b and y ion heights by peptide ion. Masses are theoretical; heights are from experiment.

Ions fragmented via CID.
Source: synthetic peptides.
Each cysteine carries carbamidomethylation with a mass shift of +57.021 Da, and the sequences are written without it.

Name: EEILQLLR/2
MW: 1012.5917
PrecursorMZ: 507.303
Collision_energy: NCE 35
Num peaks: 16
175.1190 24 y1
259.0925 5 b2
288.2030 39 y2
321.7185 3 y5(2+)
372.1765 14 b3
378.2605 10 y6(2+)
401.2871 76 y3
442.7818 10 y7(2+)
485.2606 100 b4
529.3456 63 y4
613.3192 5 b5
642.4297 36 y5
726.4033 3 b6
755.5138 14 y6
839.4873 7 b7
884.5564 34 y7

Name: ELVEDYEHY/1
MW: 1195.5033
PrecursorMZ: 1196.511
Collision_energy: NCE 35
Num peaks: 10
448.1827 6 y3
586.2719 2 b5
611.2460 25 y4
726.2729 23 y5
749.3352 9 b6
855.3156 18 y6
878.3778 17 b7
954.3840 13 y7
1015.4367 100 b8
1067.4680 9 y8

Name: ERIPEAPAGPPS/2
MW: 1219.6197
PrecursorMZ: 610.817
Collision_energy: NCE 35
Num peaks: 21
203.1026 7 y2
286.1510 7 b2
300.1554 33 y3
357.1768 13 y4
399.2350 65 b3
428.2140 2 y5
461.2431 4 b9(2+)
496.2878 3 b4
509.7694 13 b10(2+)
525.2667 78 y6
558.2958 40 b11(2+)
596.3038 12 y7
625.3304 18 b5
696.3675 100 b6
725.3464 1 y8
793.4203 3 b7
822.3992 85 y9
864.4574 31 b8
921.4789 69 b9
935.4833 3 y10
1018.5316 4 b10

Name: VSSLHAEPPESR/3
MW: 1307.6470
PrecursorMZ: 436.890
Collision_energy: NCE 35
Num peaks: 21
187.1077 14 b2
244.6268 1 y4(2+)
262.1510 11 y2
293.1532 60 y5(2+)
298.1635 1 b6(2+)
362.6848 19 b7(2+)
387.2238 1 b4
391.1936 2 y3
393.1931 4 y7(2+)
411.2112 12 b8(2+)
459.7376 1 b9(2+)
461.7225 6 y8(2+)
488.2463 13 y4
518.2645 5 y9(2+)
524.2827 8 b5
561.7805 100 y10(2+)
585.2991 22 y5
605.2966 92 y11(2+)
714.3417 1 y6
724.3624 21 b7
785.3788 1 y7

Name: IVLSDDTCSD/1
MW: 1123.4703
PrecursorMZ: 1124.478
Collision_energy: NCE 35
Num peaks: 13
381.1075 5 y3
413.2758 2 b4
482.1552 5 y4
528.3028 5 b5
597.1821 5 y5
643.3297 12 b6
712.2090 13 y6
744.3774 30 b7
799.2410 48 y7
904.4081 48 b8
912.3251 100 y8
991.4401 37 b9
1011.3936 4 y9

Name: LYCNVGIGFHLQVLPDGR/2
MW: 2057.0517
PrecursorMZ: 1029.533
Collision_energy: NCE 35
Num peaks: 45
347.1674 2 y3
437.1853 3 b3
444.2201 33 y4
517.7907 5 y9(2+)
551.2283 5 b4
557.3042 35 y5
581.2791 1 b10(2+)
591.3250 4 y10(2+)
619.8356 4 y11(2+)
637.8212 4 b11(2+)
650.2966 5 b5
656.3726 15 y6
676.3777 4 y12(2+)
701.8505 3 b12(2+)
704.8884 5 y13(2+)
707.3181 5 b6
751.3846 5 b13(2+)
754.4226 6 y14(2+)
784.4312 28 y7
807.9267 7 b14(2+)
811.4441 6 y15(2+)
820.4022 6 b7
856.4531 7 b15(2+)
877.4236 10 b8
891.4594 33 y16(2+)
897.5153 32 y8
913.9666 11 b16(2+)
942.4773 7 b17(2+)
972.9911 18 y17(2+)
1034.5741 21 y9
1161.5510 18 b10
1181.6426 22 y10
1238.6641 95 y11
1274.6350 20 b11
1351.7480 15 y12
1402.6936 22 b12
1408.7695 77 y13
1501.7621 55 b13
1507.8380 14 y14
1614.8461 100 b14
1621.8809 6 y15
1711.8988 2 b15
1781.9115 4 y16
1826.9258 50 b16
1883.9473 5 b17

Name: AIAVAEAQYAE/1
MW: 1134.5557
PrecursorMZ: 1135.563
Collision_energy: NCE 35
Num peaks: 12
426.2711 2 b5
510.2195 2 y4
555.3137 6 b6
581.2566 3 y5
626.3508 13 b7
710.2991 4 y6
754.4094 21 b8
781.3363 6 y7
880.4047 3 y8
917.4727 100 b9
951.4418 4 y9
988.5098 89 b10

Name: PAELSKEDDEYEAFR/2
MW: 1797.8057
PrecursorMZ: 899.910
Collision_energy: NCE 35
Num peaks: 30
298.1397 15 b3
322.1874 4 y2
393.2245 13 y3
411.2238 14 b4
498.2558 9 b5
522.2671 8 y4
626.3508 12 b6
651.2858 5 y10(2+)
685.3304 24 y5
694.8019 8 y11(2+)
751.3439 13 y12(2+)
755.3934 7 b7
814.3730 59 y6
815.8652 32 y13(2+)
851.3837 17 y14(2+)
870.4203 22 b8
929.4000 41 y7
985.4473 37 b9
1044.4269 54 y8
1114.4899 10 b10
1173.4695 100 y9
1277.5532 5 b11
1301.5645 47 y10
1388.5964 67 y11
1406.5958 10 b12
1477.6329 5 b13
1501.6805 19 y12
1624.7013 5 b14
1630.7231 2 y13
1701.7603 1 y14

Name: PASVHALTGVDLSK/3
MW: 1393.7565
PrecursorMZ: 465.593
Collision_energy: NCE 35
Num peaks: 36
147.1128 6 y1
169.0972 15 b2
231.6316 2 y4(2+)
234.1448 6 y2
246.6319 84 b5(2+)
256.1292 4 b3
281.1658 2 y5(2+)
282.1505 71 b6(2+)
309.6765 4 y6(2+)
338.6925 48 b7(2+)
347.2289 30 y3
355.1976 12 b4
360.2003 6 y7(2+)
389.2163 32 b8(2+)
416.7424 8 y8(2+)
417.7271 9 b9(2+)
452.2609 8 y9(2+)
492.2565 26 b5
520.7904 22 y10(2+)
524.7747 58 b11(2+)
561.3243 15 y5
563.2936 27 b6
570.3246 7 y11(2+)
581.3168 6 b12(2+)
613.8406 51 y12(2+)
618.3457 56 y6
624.8328 8 b13(2+)
649.3591 37 y13(2+)
676.3777 6 b7
719.3934 100 y7
777.4254 2 b8
832.4775 29 y8
834.4468 4 b9
903.5146 14 y9
933.5153 2 b10
1048.5422 2 b11

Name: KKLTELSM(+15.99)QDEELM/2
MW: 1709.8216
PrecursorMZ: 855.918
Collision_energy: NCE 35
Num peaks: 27
263.1424 2 y2
370.2813 3 b3
392.1850 1 y3
471.3289 4 b4
521.2276 2 y4
595.8079 3 b10(2+)
600.3715 8 b5
636.2545 1 y5
660.3292 5 b11(2+)
713.4556 19 b6
724.8505 34 b12(2+)
764.3131 10 y6
781.3925 100 b13(2+)
791.8706 13 y13(2+)
800.4876 9 b7
911.3485 3 y7
947.5230 4 b8
998.3806 7 y8
1075.5817 4 b9
1111.4646 4 y9
1190.6085 9 b10
1240.5072 2 y10
1319.6511 4 b11
1341.5548 2 y11
1448.6937 3 b12
1454.6389 1 y12
1582.7339 1 y13